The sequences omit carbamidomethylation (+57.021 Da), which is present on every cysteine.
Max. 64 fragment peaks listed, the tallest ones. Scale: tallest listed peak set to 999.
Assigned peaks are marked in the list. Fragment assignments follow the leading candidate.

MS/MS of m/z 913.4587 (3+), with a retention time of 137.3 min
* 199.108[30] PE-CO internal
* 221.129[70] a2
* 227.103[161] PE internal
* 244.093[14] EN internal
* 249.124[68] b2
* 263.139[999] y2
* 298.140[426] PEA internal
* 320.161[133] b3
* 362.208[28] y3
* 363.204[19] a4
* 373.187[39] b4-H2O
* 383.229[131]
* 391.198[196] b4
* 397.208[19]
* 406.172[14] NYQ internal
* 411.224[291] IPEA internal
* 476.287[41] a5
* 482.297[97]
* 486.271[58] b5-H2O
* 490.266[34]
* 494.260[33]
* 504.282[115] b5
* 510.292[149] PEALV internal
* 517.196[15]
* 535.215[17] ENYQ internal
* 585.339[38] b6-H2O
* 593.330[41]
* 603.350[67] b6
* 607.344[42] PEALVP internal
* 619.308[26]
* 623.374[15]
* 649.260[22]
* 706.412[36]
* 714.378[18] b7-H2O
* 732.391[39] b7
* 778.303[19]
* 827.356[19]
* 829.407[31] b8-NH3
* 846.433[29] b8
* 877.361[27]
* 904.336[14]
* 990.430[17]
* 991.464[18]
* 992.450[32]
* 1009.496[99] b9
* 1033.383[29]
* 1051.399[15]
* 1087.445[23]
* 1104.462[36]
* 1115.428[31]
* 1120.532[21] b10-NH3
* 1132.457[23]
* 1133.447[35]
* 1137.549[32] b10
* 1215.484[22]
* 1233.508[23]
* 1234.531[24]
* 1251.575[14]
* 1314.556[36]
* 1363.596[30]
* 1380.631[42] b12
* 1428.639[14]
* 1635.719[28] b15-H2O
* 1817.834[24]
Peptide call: TFAAIVENYQNEDGTVTIPEALVPF
Posterior probability: 0.99
Molecular formula: C125H188N28O41
Monoisotopic mass: 2737.3487 Da
Error: +2.0 ppm
Cleavages seen: 12 of 24
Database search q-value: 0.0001
Protein's organism: Staphylococcus aureus
Order not fixed by the main ion series: T1-F2, N11-E12, D13-L22, P24-F25

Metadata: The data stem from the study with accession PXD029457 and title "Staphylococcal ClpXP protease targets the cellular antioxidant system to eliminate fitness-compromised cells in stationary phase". The sample was prepared from Staphylococcus aureus. Enzyme: trypsin. Which instrument? Orbitrap Fusion Lumos.